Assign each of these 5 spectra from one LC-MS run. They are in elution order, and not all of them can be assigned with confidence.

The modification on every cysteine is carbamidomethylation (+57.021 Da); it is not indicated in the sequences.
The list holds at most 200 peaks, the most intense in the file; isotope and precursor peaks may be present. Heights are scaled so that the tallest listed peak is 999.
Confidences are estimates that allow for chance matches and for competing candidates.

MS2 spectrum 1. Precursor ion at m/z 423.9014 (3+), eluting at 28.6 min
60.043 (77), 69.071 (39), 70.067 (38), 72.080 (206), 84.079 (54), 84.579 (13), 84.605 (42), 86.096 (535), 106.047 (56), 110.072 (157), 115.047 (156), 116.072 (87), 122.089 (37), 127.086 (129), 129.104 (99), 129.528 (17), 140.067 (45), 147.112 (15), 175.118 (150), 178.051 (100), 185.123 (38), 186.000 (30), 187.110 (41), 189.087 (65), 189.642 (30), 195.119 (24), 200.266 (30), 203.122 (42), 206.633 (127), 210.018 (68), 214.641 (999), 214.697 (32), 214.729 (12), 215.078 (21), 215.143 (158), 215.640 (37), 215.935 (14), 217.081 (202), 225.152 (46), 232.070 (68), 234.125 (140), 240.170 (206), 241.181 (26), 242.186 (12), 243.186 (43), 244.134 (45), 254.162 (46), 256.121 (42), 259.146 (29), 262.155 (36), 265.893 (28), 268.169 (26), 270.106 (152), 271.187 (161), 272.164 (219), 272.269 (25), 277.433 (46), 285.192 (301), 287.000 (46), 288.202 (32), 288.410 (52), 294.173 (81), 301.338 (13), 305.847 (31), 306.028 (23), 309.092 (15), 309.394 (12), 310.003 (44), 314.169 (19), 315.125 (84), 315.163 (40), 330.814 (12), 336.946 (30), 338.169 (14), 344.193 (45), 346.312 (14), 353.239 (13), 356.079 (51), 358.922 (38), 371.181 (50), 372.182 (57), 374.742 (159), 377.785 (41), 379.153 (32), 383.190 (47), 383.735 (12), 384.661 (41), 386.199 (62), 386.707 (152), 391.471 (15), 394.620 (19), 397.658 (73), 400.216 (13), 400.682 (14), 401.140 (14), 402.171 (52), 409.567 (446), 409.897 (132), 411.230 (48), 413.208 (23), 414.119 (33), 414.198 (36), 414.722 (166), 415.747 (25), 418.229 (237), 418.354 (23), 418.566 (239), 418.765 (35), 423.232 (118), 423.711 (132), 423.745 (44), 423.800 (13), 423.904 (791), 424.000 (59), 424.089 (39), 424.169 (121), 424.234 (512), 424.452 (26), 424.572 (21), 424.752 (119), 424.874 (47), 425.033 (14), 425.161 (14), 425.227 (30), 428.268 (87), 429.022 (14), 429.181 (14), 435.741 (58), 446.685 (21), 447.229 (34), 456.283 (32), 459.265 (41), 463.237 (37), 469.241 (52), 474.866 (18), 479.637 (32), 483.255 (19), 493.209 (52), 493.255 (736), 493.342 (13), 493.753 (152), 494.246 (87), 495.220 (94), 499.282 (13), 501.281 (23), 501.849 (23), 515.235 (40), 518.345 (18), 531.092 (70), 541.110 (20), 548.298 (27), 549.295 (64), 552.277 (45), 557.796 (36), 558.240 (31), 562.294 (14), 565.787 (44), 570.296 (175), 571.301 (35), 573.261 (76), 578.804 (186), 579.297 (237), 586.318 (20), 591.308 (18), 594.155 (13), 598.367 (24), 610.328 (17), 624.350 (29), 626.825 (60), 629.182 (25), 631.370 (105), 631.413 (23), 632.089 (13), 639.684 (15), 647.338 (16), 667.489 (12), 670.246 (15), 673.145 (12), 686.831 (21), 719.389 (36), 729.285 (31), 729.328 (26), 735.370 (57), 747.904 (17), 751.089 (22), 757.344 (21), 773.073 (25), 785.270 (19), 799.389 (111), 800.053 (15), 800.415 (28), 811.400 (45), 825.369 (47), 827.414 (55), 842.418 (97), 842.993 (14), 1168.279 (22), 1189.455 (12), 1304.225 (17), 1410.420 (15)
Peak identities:
175.118  y1
428.268  y3
214.641  y3^2+
435.741  y7^2+
493.255  y8^2+
578.804  y9^2+
285.192  b2
400.216  b3
499.282  b4
842.418  b7
548.298  b9^2+
570.296  y9-NH3^2+
268.169  b2-NH3
383.190  b3-NH3
413.208  b7-NH3^2+
418.229  precursor-NH3^3+
314.169  internal DVV
386.199  internal K[Carbamyl]DV
70.067  P immonium
72.080  V immonium
86.096  L/I immonium
418.566  precursor-NH3^3+ 13C
493.753  y8^2+ 13C
Suggested sequence: IK[Carbamyl]DVVEDPRR (0.90)
Bond coverage: 6 of 9

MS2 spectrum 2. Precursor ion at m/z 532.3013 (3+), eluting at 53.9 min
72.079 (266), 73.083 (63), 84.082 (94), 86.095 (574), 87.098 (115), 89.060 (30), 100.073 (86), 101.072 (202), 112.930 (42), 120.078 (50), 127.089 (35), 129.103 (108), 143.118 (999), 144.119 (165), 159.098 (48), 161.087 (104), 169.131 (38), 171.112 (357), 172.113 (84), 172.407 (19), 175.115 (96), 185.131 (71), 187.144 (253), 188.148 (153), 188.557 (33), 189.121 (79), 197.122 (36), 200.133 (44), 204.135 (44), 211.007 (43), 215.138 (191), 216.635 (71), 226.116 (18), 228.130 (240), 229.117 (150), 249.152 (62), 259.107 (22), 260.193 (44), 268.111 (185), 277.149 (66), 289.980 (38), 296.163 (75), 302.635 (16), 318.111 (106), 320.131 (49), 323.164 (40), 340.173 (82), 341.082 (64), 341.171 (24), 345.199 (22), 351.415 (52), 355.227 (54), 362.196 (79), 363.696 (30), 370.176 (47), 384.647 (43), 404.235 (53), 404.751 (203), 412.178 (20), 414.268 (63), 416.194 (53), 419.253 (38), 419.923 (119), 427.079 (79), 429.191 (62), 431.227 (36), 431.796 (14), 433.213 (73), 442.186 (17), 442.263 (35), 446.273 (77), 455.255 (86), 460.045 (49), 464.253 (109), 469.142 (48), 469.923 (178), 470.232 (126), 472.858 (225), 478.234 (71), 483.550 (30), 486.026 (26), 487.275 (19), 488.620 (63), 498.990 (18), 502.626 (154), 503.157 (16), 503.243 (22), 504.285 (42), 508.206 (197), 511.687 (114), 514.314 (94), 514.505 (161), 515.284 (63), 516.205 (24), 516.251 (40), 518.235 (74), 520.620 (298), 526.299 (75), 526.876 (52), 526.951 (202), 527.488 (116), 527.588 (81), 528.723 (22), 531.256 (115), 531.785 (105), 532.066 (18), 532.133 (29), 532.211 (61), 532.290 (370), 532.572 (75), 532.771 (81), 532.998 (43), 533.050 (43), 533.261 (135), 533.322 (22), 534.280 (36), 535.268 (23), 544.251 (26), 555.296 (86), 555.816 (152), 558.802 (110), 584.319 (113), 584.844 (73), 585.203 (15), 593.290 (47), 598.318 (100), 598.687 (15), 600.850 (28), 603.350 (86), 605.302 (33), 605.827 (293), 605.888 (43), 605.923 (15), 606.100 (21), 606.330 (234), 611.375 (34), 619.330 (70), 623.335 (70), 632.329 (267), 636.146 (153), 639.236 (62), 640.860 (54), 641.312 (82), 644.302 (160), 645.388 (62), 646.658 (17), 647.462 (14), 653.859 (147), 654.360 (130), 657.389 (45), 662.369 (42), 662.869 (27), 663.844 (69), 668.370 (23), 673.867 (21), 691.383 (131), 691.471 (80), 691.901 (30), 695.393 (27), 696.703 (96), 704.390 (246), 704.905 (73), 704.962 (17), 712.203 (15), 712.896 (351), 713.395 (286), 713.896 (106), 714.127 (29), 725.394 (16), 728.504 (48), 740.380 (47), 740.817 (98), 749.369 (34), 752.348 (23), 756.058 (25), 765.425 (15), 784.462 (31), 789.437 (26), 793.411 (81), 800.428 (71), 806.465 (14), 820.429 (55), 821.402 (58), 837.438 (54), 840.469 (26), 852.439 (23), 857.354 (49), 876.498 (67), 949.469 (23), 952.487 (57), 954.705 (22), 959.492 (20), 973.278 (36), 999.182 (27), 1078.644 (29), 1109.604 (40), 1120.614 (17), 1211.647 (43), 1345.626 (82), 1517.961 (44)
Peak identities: no ion series assigned
Suggested sequence: unassigned

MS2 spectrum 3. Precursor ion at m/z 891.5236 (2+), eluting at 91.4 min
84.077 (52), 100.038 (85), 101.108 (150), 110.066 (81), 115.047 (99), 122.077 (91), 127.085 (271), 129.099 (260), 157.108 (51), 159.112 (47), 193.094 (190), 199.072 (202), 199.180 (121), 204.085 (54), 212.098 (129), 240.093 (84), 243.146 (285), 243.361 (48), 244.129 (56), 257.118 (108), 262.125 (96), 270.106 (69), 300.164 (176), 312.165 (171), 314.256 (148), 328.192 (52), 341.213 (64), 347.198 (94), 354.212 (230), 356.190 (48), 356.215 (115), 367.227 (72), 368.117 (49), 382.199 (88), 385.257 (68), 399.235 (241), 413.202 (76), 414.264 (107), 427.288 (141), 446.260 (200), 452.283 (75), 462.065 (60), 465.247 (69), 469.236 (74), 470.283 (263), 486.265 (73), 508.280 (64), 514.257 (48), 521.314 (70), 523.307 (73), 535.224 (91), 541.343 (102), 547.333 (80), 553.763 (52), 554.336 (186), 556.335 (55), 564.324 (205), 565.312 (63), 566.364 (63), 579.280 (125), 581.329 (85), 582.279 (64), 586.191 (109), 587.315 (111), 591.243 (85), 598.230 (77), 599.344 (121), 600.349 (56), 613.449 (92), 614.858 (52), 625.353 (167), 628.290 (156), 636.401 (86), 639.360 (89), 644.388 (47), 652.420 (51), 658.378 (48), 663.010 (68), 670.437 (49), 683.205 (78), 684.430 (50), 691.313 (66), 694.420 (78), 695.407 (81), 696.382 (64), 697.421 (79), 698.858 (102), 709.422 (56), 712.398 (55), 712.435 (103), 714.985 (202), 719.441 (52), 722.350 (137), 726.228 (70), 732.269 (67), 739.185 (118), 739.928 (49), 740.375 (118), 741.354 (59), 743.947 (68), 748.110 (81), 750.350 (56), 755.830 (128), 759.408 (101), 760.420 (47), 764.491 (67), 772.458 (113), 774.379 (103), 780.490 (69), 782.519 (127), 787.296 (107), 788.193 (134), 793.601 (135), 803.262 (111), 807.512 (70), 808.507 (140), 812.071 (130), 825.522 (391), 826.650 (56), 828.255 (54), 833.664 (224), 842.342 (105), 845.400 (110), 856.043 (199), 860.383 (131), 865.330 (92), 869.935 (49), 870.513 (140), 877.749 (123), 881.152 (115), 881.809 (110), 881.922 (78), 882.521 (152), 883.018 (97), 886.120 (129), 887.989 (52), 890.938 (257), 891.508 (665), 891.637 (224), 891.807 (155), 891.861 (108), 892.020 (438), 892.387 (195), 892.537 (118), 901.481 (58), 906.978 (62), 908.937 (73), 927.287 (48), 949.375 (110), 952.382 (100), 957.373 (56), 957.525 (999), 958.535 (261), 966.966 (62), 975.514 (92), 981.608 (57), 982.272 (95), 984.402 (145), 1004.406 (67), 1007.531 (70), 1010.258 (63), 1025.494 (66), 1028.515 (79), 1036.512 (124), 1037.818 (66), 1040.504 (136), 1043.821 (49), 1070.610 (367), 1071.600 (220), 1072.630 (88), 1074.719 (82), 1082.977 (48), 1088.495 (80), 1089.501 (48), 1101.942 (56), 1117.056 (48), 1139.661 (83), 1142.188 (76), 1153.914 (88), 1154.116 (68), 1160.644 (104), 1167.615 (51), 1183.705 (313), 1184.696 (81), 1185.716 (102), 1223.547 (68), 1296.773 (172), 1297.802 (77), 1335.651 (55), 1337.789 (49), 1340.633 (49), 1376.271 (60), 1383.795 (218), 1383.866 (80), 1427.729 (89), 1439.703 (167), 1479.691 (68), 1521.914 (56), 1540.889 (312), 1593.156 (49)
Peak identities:
446.260  y4
644.388  y6
957.525  y9
1070.610  y10
1183.705  y11
1296.773  y12
1383.795  y13
243.146  b2
300.164  b3
399.235  b4
486.265  b5
599.344  b6
712.435  b7
825.522  b8
244.129  y2-H2O
1521.914  y15-H2O
469.236  b5-NH3
694.420  b7-H2O
695.407  b7-NH3
807.512  b8-H2O
808.507  b8-NH3
882.521  precursor-H2O^2+
413.202  internal PTDV
427.288  internal SILL
625.353  internal PTDVVI
101.108  K immonium
600.349  b6 13C
883.018  precursor-H2O^2+ 13C
958.535  y9 13C
Suggested sequence: AK[Carbamyl]GVSILLPTDVVIADK (0.85)
Bond coverage: 9 of 16

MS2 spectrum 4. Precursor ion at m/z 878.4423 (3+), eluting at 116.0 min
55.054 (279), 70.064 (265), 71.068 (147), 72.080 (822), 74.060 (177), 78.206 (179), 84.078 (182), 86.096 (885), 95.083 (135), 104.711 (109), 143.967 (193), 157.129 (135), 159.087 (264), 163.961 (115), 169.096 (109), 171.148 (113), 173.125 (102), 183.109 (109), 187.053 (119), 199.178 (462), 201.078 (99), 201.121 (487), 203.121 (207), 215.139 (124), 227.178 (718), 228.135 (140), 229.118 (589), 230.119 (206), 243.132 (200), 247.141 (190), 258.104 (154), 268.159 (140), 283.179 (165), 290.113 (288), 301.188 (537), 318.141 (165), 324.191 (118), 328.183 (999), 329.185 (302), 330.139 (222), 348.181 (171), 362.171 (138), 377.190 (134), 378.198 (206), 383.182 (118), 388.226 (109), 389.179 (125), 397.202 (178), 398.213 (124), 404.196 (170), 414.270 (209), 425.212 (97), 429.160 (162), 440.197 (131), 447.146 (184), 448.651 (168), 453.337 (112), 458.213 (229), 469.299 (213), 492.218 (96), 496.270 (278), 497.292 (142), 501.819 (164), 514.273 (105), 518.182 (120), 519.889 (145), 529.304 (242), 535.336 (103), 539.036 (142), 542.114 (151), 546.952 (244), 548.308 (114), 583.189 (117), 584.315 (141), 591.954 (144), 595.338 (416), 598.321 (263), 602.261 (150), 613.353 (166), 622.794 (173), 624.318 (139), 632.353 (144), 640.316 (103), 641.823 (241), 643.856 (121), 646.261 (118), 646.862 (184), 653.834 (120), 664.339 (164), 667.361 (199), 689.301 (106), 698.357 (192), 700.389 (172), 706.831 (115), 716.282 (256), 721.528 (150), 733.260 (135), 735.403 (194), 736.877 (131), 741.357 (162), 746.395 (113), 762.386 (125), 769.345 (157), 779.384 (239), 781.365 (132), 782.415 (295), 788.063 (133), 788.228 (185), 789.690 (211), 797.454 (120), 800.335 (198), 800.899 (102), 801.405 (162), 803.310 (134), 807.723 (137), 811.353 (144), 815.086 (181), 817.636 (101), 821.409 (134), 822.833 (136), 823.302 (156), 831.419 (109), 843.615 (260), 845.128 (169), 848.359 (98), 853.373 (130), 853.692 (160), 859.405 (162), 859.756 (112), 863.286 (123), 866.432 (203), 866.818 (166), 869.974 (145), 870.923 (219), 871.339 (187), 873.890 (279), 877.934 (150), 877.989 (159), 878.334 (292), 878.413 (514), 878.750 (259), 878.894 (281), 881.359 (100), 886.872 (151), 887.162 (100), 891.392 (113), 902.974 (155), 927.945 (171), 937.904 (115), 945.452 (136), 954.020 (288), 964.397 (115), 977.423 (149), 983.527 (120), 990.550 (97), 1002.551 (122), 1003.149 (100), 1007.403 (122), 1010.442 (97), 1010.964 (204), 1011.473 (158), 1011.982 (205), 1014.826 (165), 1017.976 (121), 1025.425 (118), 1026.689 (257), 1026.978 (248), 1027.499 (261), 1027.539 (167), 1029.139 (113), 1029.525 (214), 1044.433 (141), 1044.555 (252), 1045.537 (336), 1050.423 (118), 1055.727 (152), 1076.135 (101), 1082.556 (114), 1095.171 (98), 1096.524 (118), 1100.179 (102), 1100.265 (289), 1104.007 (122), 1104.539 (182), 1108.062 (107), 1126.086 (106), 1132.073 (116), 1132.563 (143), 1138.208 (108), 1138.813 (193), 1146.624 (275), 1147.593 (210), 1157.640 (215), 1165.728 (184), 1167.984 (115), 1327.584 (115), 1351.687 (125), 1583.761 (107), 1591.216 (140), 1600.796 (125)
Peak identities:
74.060  y1^2+
301.188  y3
414.270  y4
529.304  y5
700.389  y6
1044.555  y9
1157.640  y10
1600.796  y14
800.899  y14^2+
866.432  y15^2+
945.452  y17^2+
1010.964  y18^2+
1104.007  y20^2+
229.118  b2
328.183  b3
613.353  b6
831.419  b8
1027.539  y9-NH3
514.273  y9-NH3^2+
1583.761  y14-NH3
496.270  b5-H2O
595.338  b6-H2O
201.121  a2
70.064  P immonium
72.080  V immonium
86.096  L/I immonium
329.185  b3 13C
801.405  y14^2+ 13C
1011.473  y18^2+ 13C
1011.982  y18^2+ 13C2
Suggested sequence: DLVVSVMSAMGEEQICALK[Carbamyl]DIGPK (0.40)

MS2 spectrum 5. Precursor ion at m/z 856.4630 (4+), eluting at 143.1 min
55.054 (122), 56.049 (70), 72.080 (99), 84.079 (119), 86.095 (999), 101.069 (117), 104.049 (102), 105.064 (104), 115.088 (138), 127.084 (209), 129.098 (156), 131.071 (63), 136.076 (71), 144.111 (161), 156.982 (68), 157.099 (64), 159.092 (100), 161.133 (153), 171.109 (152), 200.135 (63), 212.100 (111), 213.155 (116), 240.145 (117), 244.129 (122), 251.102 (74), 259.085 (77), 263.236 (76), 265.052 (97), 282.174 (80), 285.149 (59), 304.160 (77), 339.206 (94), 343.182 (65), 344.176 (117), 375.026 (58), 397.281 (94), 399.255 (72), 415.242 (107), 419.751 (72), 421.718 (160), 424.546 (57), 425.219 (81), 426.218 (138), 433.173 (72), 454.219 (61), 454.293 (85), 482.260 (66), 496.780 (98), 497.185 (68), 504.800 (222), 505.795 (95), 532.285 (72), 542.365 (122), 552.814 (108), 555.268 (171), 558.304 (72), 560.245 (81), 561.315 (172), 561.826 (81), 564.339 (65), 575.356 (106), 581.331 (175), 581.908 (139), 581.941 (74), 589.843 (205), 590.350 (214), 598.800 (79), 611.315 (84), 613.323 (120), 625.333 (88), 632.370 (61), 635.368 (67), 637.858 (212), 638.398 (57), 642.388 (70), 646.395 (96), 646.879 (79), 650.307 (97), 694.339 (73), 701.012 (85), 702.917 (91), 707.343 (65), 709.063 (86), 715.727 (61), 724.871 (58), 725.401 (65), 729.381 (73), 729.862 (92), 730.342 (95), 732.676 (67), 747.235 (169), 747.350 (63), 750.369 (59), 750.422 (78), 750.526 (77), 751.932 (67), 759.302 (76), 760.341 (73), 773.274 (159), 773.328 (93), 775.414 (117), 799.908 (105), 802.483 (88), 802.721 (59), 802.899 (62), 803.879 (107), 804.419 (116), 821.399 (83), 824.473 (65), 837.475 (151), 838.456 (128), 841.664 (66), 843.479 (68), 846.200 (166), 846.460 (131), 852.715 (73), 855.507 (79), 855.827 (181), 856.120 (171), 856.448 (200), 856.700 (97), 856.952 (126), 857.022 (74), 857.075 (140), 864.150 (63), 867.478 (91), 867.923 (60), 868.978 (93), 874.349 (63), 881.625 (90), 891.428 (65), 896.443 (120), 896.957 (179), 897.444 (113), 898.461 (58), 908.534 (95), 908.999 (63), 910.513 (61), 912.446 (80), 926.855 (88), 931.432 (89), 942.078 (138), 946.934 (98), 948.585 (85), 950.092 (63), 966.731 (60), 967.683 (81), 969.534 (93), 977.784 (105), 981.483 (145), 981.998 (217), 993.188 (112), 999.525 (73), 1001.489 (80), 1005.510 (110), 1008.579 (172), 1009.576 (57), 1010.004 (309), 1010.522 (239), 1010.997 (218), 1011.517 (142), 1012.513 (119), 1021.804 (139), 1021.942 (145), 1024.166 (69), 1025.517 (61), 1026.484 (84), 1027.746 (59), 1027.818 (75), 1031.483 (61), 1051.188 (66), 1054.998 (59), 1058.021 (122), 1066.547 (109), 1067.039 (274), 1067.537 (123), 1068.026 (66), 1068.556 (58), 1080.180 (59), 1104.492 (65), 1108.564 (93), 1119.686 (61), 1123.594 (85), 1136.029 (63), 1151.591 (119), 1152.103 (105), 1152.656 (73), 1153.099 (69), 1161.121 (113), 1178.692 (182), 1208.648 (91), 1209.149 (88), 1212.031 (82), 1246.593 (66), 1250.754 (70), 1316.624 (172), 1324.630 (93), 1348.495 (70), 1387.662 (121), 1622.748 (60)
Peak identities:
426.218  y4
555.268  y5
931.432  y8
1316.624  y12
1387.662  y13
694.339  y13^2+
729.862  y14^2+
867.923  y16^2+
896.443  y17^2+
981.483  y19^2+
1010.004  y20^2+
1066.547  y21^2+
1151.591  y23^2+
611.315  b8
837.475  b10
1008.579  b11
504.800  b11^2+
1178.692  b13
589.843  b13^2+
646.395  b14^2+
702.917  b15^2+
750.369  y7-H2O
650.307  y12-NH3^2+
1001.489  y20-NH3^2+
1058.021  y21-NH3^2+
552.814  b12-NH3^2+
581.331  b13-NH3^2+
212.100  internal PGG
397.281  internal IGII
72.080  V immonium
86.095  L/I immonium
136.076  Y immonium
590.350  b13^2+ 13C
1009.576  b11 13C
1067.039  y21^2+ 13C
1067.537  y21^2+ 13C2
Suggested sequence: VPGGAASALIK[Carbamyl]IGIIGGIGLYAAANSLYNVEGGHR (0.35)

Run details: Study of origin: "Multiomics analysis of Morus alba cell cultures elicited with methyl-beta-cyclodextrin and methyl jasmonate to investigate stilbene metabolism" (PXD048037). Sample origin: Morus alba. The sample: material: suspension culture cells; extract: total protein, phenol extraction, tryptic digest. Proteolysis: trypsin. Mass spectrometer: 6550 iFunnel Q-TOF LC/MS. Fragmentation method: CID.